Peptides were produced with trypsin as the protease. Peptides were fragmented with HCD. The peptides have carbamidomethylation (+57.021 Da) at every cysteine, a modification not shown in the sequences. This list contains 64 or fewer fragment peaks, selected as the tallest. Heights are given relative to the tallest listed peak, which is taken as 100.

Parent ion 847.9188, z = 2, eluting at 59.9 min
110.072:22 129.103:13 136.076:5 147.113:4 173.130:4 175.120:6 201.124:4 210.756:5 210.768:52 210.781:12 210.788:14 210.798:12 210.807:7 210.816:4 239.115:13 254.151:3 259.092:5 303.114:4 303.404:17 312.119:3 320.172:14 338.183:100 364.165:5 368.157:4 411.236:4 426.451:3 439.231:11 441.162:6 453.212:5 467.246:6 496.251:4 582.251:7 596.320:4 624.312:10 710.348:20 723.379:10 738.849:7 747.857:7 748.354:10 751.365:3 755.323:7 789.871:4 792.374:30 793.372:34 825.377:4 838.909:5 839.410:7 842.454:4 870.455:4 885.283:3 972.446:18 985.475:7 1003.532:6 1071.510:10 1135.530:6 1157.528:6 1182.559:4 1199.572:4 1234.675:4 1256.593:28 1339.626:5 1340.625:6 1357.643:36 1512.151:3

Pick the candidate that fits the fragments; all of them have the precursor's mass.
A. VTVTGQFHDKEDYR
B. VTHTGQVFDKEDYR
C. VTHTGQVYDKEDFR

The peptide is VTHTGQVFDKEDYR (B).

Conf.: strong
What each peak is: 175.120 y1, 453.212 y3, 582.251 y4, 710.348 y5, 825.377 y6, 972.446 y7, 1071.510 y8, 1199.572 y9, 1256.593 y10, 747.857 y12^2+, 201.124 b2, 338.183 b3, 439.231 b4, 496.251 b5, 624.312 b6, 723.379 b7, 870.455 b8, 985.475 b9, 1357.643 b12, 1182.559 y9-17, 738.849 y12-18^2+, 789.871 y13-17^2+, 320.172 b3-18, 1339.626 b12-18, 1340.625 b12-17, 173.130 a2, 411.236 a4, 596.320 a6, 842.454 a8, 838.909 precursor-18^2+, 239.115 TH internal, 110.072 immonium H, 136.076 immonium Y, 748.354 y12^2+ iso1, 839.410 precursor-18^2+ iso1